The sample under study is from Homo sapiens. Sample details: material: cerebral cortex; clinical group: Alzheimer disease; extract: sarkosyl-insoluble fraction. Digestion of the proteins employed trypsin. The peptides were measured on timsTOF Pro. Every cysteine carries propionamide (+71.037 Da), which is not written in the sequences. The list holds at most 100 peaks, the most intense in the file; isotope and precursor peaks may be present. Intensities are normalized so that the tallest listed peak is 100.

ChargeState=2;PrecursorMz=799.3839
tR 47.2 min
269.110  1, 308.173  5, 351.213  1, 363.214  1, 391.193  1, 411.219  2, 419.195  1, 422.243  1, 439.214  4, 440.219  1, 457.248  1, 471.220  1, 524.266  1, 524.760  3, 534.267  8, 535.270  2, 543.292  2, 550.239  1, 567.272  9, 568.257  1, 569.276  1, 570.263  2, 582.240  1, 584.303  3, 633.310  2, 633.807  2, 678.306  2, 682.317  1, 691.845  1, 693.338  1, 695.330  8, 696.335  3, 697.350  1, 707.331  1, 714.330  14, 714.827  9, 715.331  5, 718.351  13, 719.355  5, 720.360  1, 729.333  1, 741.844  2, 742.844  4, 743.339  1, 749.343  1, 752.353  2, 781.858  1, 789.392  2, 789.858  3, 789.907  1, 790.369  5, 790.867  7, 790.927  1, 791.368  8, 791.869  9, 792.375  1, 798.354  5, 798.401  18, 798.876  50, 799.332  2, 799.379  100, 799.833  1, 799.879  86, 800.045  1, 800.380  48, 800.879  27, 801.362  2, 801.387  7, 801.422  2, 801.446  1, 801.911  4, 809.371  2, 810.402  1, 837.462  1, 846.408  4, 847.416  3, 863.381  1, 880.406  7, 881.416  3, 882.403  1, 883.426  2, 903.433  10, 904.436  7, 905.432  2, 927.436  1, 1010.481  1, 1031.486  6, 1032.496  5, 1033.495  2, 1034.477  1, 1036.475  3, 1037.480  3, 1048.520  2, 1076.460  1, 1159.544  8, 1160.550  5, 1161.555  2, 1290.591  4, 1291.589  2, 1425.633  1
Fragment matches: 534.267 is y4; 718.351 is y6 +PS; 789.392 is y7 +A; 846.408 is y8 +G; 903.433 is y9 +G; 1031.486 is y10 +Q; 1159.544 is y11 +Q; 1290.591 is y12 +M; 714.330 is y13 2+ +H; 742.844 is y14 2+ +G; 308.173 is b3 +LGH; 439.214 is b4 +M; 567.272 is b5 +Q; 695.330 is b6 +Q; 752.353 is b7 +G; 809.371 is b8 +G; 880.406 is b9 +A; 550.239 is b5-NH3; 678.306 is b6-NH3; 791.368 is b8-H2O; 863.381 is b9-NH3; 411.219 is a4; 790.369 is precursor-H2O 2+; 790.867 is precursor-NH3 2+; 799.379 is precursor 2+; 440.219 is b4 M+1; 535.270 is y4 M+1; 696.335 is b6 M+1; 714.827 is y13 2+ M+1; 715.331 is y13 2+ M+2; 719.355 is y6 M+1; 720.360 is y6 M+2; 743.339 is y14 2+ M+1; 792.375 is b8-H2O M+1; 799.879 is precursor 2+ M+1; 800.380 is precursor 2+ M+2; 800.879 is precursor 2+ M+3; 847.416 is y8 M+1; 881.416 is b9 M+1; 904.436 is y9 M+1; 905.432 is y9 M+2; 1032.496 is y10 M+1; 1033.495 is y10 M+2; 1160.550 is y11 M+1; 1161.555 is y11 M+2; 1291.589 is y12 M+1
ID: LGHMQQGGAPSPFDR
Assignment confidence: firm, 99%
Chemical formula: C68H104N22O21S
Monoisotopic mass: 1596.7467 Da
Error: +4.1 ppm
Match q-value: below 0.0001